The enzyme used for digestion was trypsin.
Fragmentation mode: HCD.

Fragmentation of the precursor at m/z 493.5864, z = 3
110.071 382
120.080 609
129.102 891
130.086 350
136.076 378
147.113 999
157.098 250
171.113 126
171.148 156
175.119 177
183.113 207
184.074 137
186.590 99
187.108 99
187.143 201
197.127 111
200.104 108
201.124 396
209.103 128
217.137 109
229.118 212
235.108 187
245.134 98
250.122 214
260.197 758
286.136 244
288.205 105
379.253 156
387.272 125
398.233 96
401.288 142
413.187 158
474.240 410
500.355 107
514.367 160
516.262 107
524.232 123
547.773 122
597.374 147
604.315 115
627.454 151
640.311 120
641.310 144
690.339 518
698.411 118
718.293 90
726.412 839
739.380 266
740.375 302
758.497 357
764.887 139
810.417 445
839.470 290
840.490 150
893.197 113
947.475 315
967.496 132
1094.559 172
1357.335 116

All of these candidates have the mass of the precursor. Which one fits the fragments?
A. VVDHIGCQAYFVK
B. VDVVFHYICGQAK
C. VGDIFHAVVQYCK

C
Matched ions (b and y): 3 for A, 2 for B and 14 for C.

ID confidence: 0.99
Annotation: 147.113 -> y1+ | 129.102 -> a2+ | 120.080 -> Imm-F | 690.339 -> y12++ | 810.417 -> y7+ | 474.240 -> y8++ | 201.124 -> int DI-CO | 110.071 -> Imm-H | 136.076 -> Imm-Y | 130.086 -> y1-NH3+ | 947.475 -> y8+ | 740.375 -> b7+ | 739.380 -> y6+ | 157.098 -> b2+ | 250.122 -> y2+ | 229.118 -> int DI | 1094.559 -> y9+ | 413.187 -> y3+ | 209.103 -> int HA | 171.113 -> int AV | 547.773 -> y9++ | 640.311 -> y5+ | 604.315 -> y10++